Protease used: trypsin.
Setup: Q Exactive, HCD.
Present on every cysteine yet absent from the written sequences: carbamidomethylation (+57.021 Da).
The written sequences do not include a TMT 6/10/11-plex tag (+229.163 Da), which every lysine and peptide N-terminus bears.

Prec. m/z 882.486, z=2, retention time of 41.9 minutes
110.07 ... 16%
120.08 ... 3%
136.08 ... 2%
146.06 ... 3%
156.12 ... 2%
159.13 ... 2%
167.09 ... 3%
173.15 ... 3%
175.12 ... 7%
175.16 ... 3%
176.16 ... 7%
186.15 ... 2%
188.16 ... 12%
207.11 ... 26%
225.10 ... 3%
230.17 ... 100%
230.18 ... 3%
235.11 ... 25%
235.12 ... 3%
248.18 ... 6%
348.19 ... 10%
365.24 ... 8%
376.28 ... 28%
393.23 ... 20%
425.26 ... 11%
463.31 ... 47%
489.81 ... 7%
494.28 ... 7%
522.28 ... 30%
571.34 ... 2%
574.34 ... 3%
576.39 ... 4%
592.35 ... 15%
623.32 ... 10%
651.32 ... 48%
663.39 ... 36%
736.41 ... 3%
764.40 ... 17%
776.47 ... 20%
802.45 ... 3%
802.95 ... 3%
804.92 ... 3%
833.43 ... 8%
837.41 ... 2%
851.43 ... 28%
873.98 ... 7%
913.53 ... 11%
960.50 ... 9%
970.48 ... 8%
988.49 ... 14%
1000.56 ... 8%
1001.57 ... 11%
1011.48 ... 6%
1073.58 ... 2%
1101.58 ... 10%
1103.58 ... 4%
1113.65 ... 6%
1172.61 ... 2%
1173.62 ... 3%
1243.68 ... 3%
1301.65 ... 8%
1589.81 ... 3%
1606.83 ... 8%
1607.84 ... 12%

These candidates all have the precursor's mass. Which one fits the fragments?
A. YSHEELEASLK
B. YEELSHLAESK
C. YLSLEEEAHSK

Candidate B. b and y ions matched in the spectrum: 5 for A, 17 for B and 5 for C.

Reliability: 99%
Labelled peaks: 376.28 [y1], 463.31 [y2], 592.35 [y3], 663.39 [y4], 776.47 [y5], 913.53 [y6], 1000.56 [y7], 1113.65 [y8], 393.23 [b1], 522.28 [b2], 651.32 [b3], 764.40 [b4], 851.43 [b5], 988.49 [b6], 1101.58 [b7], 1172.61 [b8], 1301.65 [b9], 574.34 [y3-H2O], 833.43 [b5-H2O], 970.48 [b6-H2O], 365.24 [a1], 494.28 [a2], 623.32 [a3], 736.41 [a4], 960.50 [a6], 1073.58 [a7], 225.10 [int(SH)], 110.07 [imm(H)], 136.08 [imm(Y)], 230.17 [whole tag], 1173.62 [b8 iso1]